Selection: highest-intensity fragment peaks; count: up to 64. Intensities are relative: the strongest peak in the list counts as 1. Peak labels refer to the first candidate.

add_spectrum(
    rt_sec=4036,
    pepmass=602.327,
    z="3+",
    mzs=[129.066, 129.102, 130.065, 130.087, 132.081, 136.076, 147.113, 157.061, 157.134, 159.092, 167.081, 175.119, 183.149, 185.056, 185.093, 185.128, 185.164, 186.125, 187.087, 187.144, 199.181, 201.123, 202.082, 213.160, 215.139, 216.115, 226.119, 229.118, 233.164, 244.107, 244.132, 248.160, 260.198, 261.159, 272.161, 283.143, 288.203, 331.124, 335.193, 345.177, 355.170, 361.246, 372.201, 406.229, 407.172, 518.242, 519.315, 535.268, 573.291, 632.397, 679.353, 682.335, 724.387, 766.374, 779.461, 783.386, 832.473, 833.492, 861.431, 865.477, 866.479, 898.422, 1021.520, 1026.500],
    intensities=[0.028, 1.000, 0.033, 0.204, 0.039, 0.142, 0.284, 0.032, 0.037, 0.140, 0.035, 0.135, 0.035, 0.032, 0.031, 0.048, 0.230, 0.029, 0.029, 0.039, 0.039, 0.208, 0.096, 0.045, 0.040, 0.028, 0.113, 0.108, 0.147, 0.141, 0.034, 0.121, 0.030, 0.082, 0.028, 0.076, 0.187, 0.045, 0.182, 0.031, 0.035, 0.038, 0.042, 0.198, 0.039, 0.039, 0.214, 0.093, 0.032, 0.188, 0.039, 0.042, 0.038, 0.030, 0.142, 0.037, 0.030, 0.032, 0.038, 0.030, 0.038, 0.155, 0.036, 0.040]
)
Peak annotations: y1+ +K (147.113) | y2+ +T (248.160) | y3+ +S (335.193) | y4+ +A (406.229) | y5+ +L (519.315) | y6+ +I (632.397) | y7+ +F (779.461) | b2+ +KG (186.125) | b3+ +W (372.201) | b4+ +Y (535.268) | b5+ +F (682.335) | b6+ +T (783.386) | b7+ +D (898.422) | b8+ +K (1026.500) | y1-H2O+ (129.102) | y1-NH3+ (130.087) | y3-H2O++ (159.092) | b3-NH3+ (355.170) | b4-NH3+ (518.242) | int(LAS) (272.161) | int(TDK) (345.177) | int(GWY) (407.172) | immonium Y (136.076)
Candidates, best first: {"KGWYFTDKFILASTK": 0.99}
PTMs: none
Chemical formula: C88H129N19O22
Explained intensity: 57%
Organism: Dreissena polymorpha
Observed mass: 1803.959 Da
Order not shown by the fragments: K1-G2

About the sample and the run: The sample material stems from Dreissena polymorpha. Proteolysis was carried out with trypsin. Spectrometer: Q Exactive HF.